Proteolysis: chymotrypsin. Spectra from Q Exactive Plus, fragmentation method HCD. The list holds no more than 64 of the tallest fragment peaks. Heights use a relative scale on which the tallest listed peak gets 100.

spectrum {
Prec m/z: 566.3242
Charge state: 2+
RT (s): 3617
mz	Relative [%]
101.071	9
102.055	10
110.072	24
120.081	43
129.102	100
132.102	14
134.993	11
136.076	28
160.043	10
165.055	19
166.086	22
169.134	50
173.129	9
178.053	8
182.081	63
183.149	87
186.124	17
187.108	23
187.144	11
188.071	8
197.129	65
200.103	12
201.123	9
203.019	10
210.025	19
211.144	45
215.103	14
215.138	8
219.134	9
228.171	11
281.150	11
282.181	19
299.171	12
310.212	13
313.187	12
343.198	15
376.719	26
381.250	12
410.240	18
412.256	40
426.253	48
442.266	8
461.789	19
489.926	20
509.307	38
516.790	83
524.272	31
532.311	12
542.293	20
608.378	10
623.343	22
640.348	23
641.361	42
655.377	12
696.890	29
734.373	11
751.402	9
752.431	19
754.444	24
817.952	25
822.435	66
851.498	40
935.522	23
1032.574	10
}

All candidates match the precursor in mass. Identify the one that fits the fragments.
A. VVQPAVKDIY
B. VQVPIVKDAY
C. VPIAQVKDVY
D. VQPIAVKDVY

C
Looking at matched b and y ions, we get 3 for A, 3 for B, 16 for C and 10 for D.

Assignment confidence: 99%
Assigned peaks:
182.081  y(1)+ +Y
281.150  y(2)+ +V
524.272  y(4)+ +KD
623.343  y(5)+ +V
751.402  y(6)+ +Q
822.435  y(7)+ +A
935.522  y(8)+ +I
1032.574  y(9)+ +P
516.790  y(9)++
197.129  b(2)+ +VP
310.212  b(3)+ +I
381.250  b(4)+ +A
509.307  b(5)+ +Q
608.378  b(6)+ +V
851.498  b(8)+ +KD
426.253  b(8)++
734.373  y(6)-NH3+
169.134  a(2)+
282.181  int PIA
299.171  int AQV
313.187  int IAQ
343.198  int VKD
410.240  int PIAQ
412.256  int IAQV
442.266  int VKDV
101.071  immonium Q
136.076  immonium Y